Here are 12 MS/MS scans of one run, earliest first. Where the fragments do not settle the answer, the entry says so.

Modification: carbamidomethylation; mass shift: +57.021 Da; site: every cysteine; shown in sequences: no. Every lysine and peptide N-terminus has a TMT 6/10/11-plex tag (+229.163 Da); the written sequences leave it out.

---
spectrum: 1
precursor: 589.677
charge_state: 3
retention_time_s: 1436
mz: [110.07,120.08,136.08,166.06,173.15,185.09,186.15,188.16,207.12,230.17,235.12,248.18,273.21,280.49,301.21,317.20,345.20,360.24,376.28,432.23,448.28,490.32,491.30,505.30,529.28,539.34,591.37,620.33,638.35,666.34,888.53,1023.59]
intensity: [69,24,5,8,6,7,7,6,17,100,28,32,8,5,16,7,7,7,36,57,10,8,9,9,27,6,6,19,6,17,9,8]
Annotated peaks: imm. H = 110.07 | internal-PS = 185.09 | internal-PH-CO = 207.12 | tag ion = 230.17 | internal-PH = 235.12 | b1 = 317.20 | y1 = 376.28 | b2 = 432.23 | y2 = 490.32 | b3 = 529.28 | y3 = 591.37 | a4 = 638.35 | b4 = 666.34 | y6 = 888.53
Interpretation: SDPHIVPSITNK selected as M+1 [near certain, 99%]
Modifications: only the fixed ones
Monoisotopic mass: 1765.0140 Da
Order not fixed by the main ion series: I5-V6, P7-I9

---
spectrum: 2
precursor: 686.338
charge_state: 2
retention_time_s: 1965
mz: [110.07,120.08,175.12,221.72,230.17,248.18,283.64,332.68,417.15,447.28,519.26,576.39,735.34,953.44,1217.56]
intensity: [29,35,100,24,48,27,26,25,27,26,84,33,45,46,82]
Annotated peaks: imm. F = 120.08 | y1 = 175.12 | tag ion = 230.17 | b3 = 519.26 | b5 = 735.34 | b7 = 953.44
Interpretation: SSDESFAMIR [likely, 80%]

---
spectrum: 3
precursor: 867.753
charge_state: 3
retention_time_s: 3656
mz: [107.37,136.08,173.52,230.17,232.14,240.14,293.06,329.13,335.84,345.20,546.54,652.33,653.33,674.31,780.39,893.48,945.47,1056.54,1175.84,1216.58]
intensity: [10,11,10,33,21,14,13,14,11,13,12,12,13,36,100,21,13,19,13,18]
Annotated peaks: imm. Y = 136.08 | tag ion = 230.17 | y2 = 232.14 | internal-PAA = 240.14 | internal-CPA = 329.13 | b4 = 652.33 | b4 13C = 653.33 | y6 = 674.31 | b5 = 780.39 | b6 = 893.48 | y9 = 945.47 | b7 = 1056.54 | b8 = 1216.58
Interpretation: MYGAQIYCPAAVTGLTPTEDGR selected as M+1 [very likely, 90%]
Modifications: only the fixed ones
Monoisotopic mass: 2599.2613 Da
Order not fixed by the main ion series: M1-A4, P9-T13, G14-T16, P17-D20, G21-R22

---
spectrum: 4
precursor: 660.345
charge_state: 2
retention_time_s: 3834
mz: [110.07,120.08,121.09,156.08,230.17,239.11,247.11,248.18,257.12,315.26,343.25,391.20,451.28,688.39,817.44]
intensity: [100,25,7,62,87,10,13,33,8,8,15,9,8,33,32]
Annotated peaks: imm. H = 110.07 | imm. F = 120.08 | y1 = 156.08 | tag ion = 230.17 | y2-H2O = 239.11 | y2 = 257.12 | a1 = 315.26 | b1 = 343.25 | b4 = 688.39 | b5 = 817.44
Interpretation: LMVDEFVTH [near certain, 99%]
Modifications: only the fixed ones
Monoisotopic mass: 1318.6794 Da
Order not fixed by the main ion series: M2-D4, F6-V7

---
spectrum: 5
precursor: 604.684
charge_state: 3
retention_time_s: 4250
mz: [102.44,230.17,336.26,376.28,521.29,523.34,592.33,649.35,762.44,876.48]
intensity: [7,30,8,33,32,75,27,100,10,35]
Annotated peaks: tag ion = 230.17 | y1 = 376.28 | b3 = 521.29 | y2 = 523.34 | b4 = 592.33 | b5 = 649.35 | b6 = 762.44 | b8 = 876.48
Interpretation: GAYAGIGGISNVFK [near certain, 99%]
Modifications: only the fixed ones
Monoisotopic mass: 1811.0347 Da
Order not fixed by the main ion series: G1-Y3, I9-V12

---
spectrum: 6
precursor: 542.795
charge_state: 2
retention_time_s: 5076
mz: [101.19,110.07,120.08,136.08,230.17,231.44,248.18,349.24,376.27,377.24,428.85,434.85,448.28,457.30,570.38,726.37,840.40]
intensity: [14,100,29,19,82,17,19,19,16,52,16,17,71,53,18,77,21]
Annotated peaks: imm. F = 120.08 | imm. Y = 136.08 | tag ion = 230.17 | a1 = 349.24 | b1 = 377.24 | b2 = 448.28 | b4 = 726.37 | b5 = 840.40
Interpretation: FAYDNLI [very likely, 95%]
Modifications: only the fixed ones
Monoisotopic mass: 1083.5804 Da
Order not fixed by the main ion series: Y3-D4

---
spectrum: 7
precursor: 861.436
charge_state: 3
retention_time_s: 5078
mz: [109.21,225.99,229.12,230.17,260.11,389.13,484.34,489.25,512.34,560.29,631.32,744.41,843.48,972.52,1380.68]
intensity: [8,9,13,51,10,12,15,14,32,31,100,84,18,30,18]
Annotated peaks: internal-VE = 229.12 | tag ion = 230.17 | internal-CV = 260.11 | internal-PMC = 389.13 | b3 = 489.25 | internal-PGK = 512.34 | b4 = 560.29 | b5 = 631.32 | b6 = 744.41 | b7 = 843.48 | b8 = 972.52 | y10 = 1380.68
Interpretation: SGDAAIVEMVPGKPMCVESF [very likely, 90%]
Modifications: only the fixed ones
Monoisotopic mass: 2581.2996 Da
Order not fixed by the main ion series: S1-D3, M9-V10, P11-F20

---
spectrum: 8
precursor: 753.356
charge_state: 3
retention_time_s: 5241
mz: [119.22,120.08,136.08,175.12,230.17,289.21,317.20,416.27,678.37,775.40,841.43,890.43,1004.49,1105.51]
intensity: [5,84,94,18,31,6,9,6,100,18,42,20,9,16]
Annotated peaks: imm. F = 120.08 | imm. Y = 136.08 | y1 = 175.12 | tag ion = 230.17 | a1 = 289.21 | b1 = 317.20 | b2 = 416.27 | b4 = 678.37 | y6 = 775.40 | b5 = 841.43 | y7 = 890.43 | b6 = 1004.49 | y10 = 1105.51
Interpretation: SVFDYYFSGADEQETLR selected as M+2 [near certain, 99%]
Modifications: only the fixed ones
Monoisotopic mass: 2255.0585 Da
Order not fixed by the main ion series: F3-D4, S8-A10, E12-L16

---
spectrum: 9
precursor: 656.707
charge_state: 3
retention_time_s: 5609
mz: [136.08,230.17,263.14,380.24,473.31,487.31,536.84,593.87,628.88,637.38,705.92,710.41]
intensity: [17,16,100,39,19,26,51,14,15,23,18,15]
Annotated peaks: imm. Y = 136.08 | tag ion = 230.17 | y2 = 263.14 | b3^2 = 380.24 | b5^2 = 487.31 | b6^2 = 536.84 | b7^2 = 593.87 | b8^2 = 637.38
Interpretation: GKDTIVNSYLGVPF [very likely, 90%]
Modifications: only the fixed ones
Monoisotopic mass: 1967.1134 Da
Order not fixed by the main ion series: G1-D3, T4-I5, Y9-V12, P13-F14

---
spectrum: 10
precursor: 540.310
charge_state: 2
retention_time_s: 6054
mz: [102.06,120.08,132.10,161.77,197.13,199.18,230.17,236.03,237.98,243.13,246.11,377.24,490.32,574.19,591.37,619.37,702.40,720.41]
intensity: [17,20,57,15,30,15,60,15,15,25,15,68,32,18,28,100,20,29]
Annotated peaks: imm. E = 102.06 | imm. F = 120.08 | y1 = 132.10 | tag ion = 230.17 | y2-H2O = 243.13 | b1 = 377.24 | b2 = 490.32 | a3 = 591.37 | b3 = 619.37 | b4-H2O = 702.40 | b4 = 720.41
Interpretation: FLETVEL [near certain, 98%]
Modifications: only the fixed ones
Monoisotopic mass: 1078.6113 Da
Order not fixed by the main ion series: V5-E6

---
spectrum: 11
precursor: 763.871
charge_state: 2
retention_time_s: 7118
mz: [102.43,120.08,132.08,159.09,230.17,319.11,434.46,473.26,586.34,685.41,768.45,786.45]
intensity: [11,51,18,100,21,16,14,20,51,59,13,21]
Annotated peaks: imm. F = 120.08 | imm. W = 159.09 | tag ion = 230.17 | b2 = 473.26 | b3 = 586.34 | b4 = 685.41 | b5-H2O = 768.45 | b5 = 786.45
Interpretation: ENLVTFEEWM [very likely, 85%]
Modifications: only the fixed ones
Monoisotopic mass: 1525.7326 Da
Order not fixed by the main ion series: E1-N2, F6-M10

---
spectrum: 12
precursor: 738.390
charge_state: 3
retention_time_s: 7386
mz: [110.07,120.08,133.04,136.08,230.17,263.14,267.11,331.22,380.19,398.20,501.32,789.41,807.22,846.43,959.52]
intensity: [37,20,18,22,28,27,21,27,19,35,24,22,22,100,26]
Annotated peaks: imm. H = 110.07 | imm. C(cam) = 133.04 | tag ion = 230.17 | internal-HE = 267.11 | b1 = 331.22 | y3-H2O = 380.19 | y3 = 398.20 | b3 = 501.32 | b5 = 789.41 | b6 = 846.43 | b7 = 959.52
Interpretation: TLGQCGIICIEDLIHEI [very likely, 90%]
Modifications: only the fixed ones
Monoisotopic mass: 2212.1435 Da
Order not fixed by the main ion series: L2-G3, Q4-C5, I8-I14, H15-I17

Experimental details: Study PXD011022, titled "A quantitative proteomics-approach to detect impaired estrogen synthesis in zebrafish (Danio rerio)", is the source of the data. Material from Danio rerio was analysed. Proteolytic enzyme: trypsin. Acquired on Q Exactive.